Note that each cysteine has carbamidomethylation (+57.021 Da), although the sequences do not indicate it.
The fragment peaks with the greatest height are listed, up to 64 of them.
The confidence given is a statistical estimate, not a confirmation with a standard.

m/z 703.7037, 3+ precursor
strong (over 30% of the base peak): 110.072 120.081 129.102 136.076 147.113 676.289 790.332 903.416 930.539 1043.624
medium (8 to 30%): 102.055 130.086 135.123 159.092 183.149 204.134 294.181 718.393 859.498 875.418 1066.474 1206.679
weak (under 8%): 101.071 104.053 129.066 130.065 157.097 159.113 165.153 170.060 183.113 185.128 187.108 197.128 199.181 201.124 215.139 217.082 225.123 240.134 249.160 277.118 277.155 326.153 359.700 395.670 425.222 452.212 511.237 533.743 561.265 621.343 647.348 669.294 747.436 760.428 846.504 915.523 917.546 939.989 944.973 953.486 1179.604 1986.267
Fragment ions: {"y1 +K": 147.113, "y2 +G": 204.134, "y6": 647.348, "y7 +L": 760.428, "y8 +V": 859.498, "y9 +A": 930.539, "y10 +L": 1043.624, "y11 +Y": 1206.679, "b5": 561.265, "b6 +D": 676.289, "b7 +N": 790.332, "b7++": 395.670, "b8 +L": 903.416, "b8++": 452.212, "b9 +Y": 1066.474, "b9++": 533.743, "b17++": 953.486, "y1-H2O": 129.102, "y1-NH3": 130.086, "y2-NH3": 187.108, "b17-NH3++": 944.973, "a8": 875.418, "internal LA": 185.128, "internal SE": 217.082, "internal LY-CO": 249.160, "internal LY": 277.155, "immonium E": 102.055, "immonium Y": 136.076}
Putative peptide: RTSSEDNLYLAVLRASEGK
Probability correct: 99%
Alternatives: none found
Formula: C89H149N27O32; Intensity explained: 69%; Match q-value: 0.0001; Organism: Mus musculus; Precursor neutral mass: 2108.089 Da

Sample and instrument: Sample organism: Mus musculus. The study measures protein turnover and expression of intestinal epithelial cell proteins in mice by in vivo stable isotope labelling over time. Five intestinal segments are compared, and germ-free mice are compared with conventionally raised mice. Conditions of this sample: fraction: SAX fraction pH 3. The digestion used trypsin. The data were collected using HCD fragmentation.